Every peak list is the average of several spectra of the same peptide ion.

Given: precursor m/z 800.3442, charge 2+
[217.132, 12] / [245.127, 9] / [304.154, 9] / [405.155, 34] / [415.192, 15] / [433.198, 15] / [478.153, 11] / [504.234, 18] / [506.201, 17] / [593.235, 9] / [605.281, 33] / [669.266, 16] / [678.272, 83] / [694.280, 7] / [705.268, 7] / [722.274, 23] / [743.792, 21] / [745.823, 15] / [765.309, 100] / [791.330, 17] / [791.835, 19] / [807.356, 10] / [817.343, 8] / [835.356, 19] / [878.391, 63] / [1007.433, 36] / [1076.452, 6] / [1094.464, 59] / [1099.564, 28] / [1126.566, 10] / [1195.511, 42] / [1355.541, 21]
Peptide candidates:
* LMC[+57.0215]TSEIC[+57.0215]TAEER (0.99)
Modified residues: carbamidomethylation on C3 and carbamidomethylation on C8 | Intensity explained: 92% | Stretches of unproven order: E12-R13
Interpreted peaks:
765.309 → y6
678.272 → y11++
878.391 → y7
1094.464 → y9
1195.511 → y10
1007.433 → y8
405.155 → b3
605.281 → y5
722.274 → b6
743.792 → y12++
1355.541 → y11
791.835 → precursor-H2O++ 13C
835.356 → b7
504.234 → y4
506.201 → b4
791.330 → precursor-H2O++
669.266 → y11-H2O++
415.192 → y3-H2O
433.198 → y3
217.132 → a2
478.153 → int. C[+57.0215]TSE
807.356 → a7
245.127 → b2
593.235 → b5
304.154 → y2
817.343 → b7-H2O
694.280 → a6
1076.452 → y9-H2O

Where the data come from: Derived from Zea mays. Tandem mass spectra were obtained by CID.